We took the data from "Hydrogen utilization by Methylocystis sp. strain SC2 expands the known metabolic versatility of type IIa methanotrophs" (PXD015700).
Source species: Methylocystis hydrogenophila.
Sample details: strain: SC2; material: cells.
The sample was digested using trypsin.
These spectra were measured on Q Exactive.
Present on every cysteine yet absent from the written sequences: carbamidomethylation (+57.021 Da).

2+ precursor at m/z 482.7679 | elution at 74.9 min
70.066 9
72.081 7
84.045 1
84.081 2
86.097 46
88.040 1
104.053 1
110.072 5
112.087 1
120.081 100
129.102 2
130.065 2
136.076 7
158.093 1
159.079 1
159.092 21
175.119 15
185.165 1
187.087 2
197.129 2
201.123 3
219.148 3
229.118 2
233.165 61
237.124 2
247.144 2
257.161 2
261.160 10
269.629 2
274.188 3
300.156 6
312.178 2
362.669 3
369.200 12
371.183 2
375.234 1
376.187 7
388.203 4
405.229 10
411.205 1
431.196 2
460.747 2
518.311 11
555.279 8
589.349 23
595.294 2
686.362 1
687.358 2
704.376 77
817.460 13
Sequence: FLDAIMVR
Posterior probability: 99%
Modified residues: none; Calculated mass: 963.5212 Da; Precursor error: +0.1 ppm; Backbone bonds with an ion: 7 of 7; Protein: Ornithine carbamoyltransferase (argF, A0ABX6EK16); Location: 105-112; Neutral mass: 963.521 Da; Order not shown by the fragments: none
Marked peaks: y_1 +R (175.12) | y_2 +V (274.19) | y_3 +M (405.23) | y_4 +I (518.31) | y_5 +A (589.35) | y_6 +D (704.38) | y_7 +L (817.46) | b_2 +FL (261.16) | b_3 +D (376.19) | y_1-NH3 (158.09) | y_2-NH3 (257.16) | y_3-NH3 (388.20) | y_6-H2O (686.36) | a_2 (233.17) | internal-LD-CO (201.12) | internal-LD (229.12) | internal-LDA (300.16) | internal-DAIM (431.20) | Imm-V (72.08) | Imm-L/I (86.10) | Imm-D (88.04) | Imm-M (104.05) | Imm-R-NH3 (112.09) | Imm-F (120.08)